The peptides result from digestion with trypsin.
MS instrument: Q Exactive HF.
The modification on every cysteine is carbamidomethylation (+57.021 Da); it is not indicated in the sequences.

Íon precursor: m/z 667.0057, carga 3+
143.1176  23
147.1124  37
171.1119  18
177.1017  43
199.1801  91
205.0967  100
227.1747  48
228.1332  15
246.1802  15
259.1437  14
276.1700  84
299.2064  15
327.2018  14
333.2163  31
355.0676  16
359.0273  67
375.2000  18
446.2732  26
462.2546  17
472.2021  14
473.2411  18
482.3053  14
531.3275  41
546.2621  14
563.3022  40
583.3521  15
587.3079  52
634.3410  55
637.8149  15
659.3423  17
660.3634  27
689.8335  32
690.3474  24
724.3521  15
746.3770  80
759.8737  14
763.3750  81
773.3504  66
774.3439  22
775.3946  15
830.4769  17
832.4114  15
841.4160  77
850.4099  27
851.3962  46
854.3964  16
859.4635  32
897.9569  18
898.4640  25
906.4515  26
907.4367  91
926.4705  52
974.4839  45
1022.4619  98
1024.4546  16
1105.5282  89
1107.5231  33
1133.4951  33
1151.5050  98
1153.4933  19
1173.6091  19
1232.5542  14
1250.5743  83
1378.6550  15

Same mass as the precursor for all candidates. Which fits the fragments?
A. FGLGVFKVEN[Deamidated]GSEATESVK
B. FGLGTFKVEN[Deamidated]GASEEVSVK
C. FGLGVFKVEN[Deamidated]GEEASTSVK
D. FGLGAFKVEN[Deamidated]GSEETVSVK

Candidate A. For the b and y ions, the match counts are 19 for A, 8 for B, 16 for C and 8 for D.

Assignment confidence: confident
Fragment assignments: int GL-CO (143.1176), y1 (147.1124), int GL (171.1119), a2 (177.1017), b2 (205.0967), int GLG (228.1332), y2 (246.1802), int FK (276.1700), int GLGV (327.2018), y3 (333.2163), b4 (375.2000), y4 (462.2546), y5 (563.3022), y6 (634.3410), y13^2 (689.8335), y7 (763.3750), y8-H2O (832.4114), y16^2 (841.4160), y8 (850.4099), y17^2 (897.9569), y17^2 iso1 (898.4640), y9 (907.4367), y18^2 (926.4705), y10 (1022.4619), y11-H2O (1133.4951), y11 (1151.5050), y12-H2O (1232.5542), y12 (1250.5743), y13 (1378.6550)